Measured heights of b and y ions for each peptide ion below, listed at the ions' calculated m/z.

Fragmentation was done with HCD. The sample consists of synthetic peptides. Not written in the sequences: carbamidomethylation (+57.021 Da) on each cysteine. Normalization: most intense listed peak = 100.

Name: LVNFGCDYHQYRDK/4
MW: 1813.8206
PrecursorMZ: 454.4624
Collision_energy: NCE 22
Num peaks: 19
147.113 5 y1
213.160 25 b2
327.203 6 b3
337.167 5 y7^3+
375.509 1 y8^3+
423.714 4 y6^2+
447.860 8 y10^3+
474.271 2 b4
496.882 23 y11^3+
505.246 11 y7^2+
534.897 39 y12^3+
562.760 11 y8^2+
567.919 10 y13^3+
581.304 5 y4
642.775 16 y9^2+
671.286 100 y10^2+
709.363 2 y5
744.820 27 y11^2+
801.841 6 y12^2+

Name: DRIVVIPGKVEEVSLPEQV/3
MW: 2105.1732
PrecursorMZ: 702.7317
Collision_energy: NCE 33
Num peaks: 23
118.086 6 y1
246.145 15 y2
272.135 2 b2
375.187 1 y3
385.219 2 b3
472.240 26 y4
484.288 6 b4
539.343 3 b10^2+
583.356 25 b5
603.864 2 b11^2+
696.440 100 b6
717.919 3 b13^2+
761.435 5 b14^2+
793.493 2 b7
817.977 5 b15^2+
850.515 5 b8
866.504 1 b16^2+
918.030 1 y17^2+
931.025 3 b17^2+
978.609 3 b9
1077.678 2 b10
1206.720 1 b11
1335.763 1 b12

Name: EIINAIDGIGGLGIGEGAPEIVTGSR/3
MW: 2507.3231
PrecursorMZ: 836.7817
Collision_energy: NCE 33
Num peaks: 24
175.119 16 y1
243.134 14 b2
319.172 5 y3
356.218 6 b3
420.220 14 y4
429.738 27 y8^2+
470.261 5 b4
519.289 17 y5
541.298 21 b5
632.373 12 y6
654.382 5 b6
761.415 7 y7
769.409 6 b7
826.430 9 b8
858.468 100 y8
929.505 13 y9
939.515 13 b9
986.527 33 y10
996.536 4 b10
1053.557 12 b11
1115.569 8 y11
1172.591 46 y12
1223.663 6 b13
1342.696 11 y14

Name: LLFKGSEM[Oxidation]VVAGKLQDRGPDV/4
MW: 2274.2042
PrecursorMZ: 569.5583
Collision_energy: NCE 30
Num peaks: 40
118.086 2 y1
227.175 25 b2
330.166 1 y3
374.244 1 b3
387.187 2 y4
388.221 3 b7^2+
418.898 3 y12^3+
450.233 3 y8^2+
451.921 1 y13^3+
461.739 17 b8^2+
500.933 2 y14^3+
511.273 4 b9^2+
514.280 6 y9^2+
542.791 25 y10^2+
543.289 17 y5
560.807 1 b10^2+
578.309 86 y11^2+
578.315 86 b16^3+
627.844 79 y12^2+
634.663 27 y18^3+
646.392 2 b6
658.315 7 y6
677.378 32 y13^2+
683.686 100 y19^3+
720.049 1 b20^3+
721.381 35 y20^3+
750.896 4 y14^2+
775.435 14 b7
786.374 14 y7
815.417 2 y15^2+
858.933 4 y16^2+
887.444 41 y17^2+
899.458 16 y8
922.470 15 b8
951.491 5 y18^2+
1021.539 8 b9
1027.553 1 y9
1084.575 4 y10
1155.612 5 y11
1254.680 1 y12

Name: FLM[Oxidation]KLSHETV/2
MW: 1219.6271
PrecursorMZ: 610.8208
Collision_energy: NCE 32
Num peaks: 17
110.071 2 imm(H)
118.086 6 y1
219.134 13 y2
261.160 26 b2
325.191 100 b5^2+
408.195 7 b3
437.236 7 b7^2+
480.745 6 y8^2+
485.235 6 y4
501.758 12 b8^2+
537.287 6 y9^2+
552.281 6 b9^2+
572.267 11 y5
685.352 9 y6
813.446 16 y7
873.465 4 b7
960.482 17 y8

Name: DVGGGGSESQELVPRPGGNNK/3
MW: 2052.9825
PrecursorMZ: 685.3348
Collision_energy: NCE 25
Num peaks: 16
147.113 2 y1
215.103 22 b2
272.124 5 b3
329.146 5 b4
386.167 3 b5
420.228 9 y8^2+
469.762 7 y9^2+
590.825 2 y11^2+
698.371 13 y13^2+
762.892 4 y14^2+
806.408 6 y15^2+
834.919 11 y16^2+
839.448 6 y8
863.429 18 y17^2+
891.940 15 y18^2+
920.451 100 y19^2+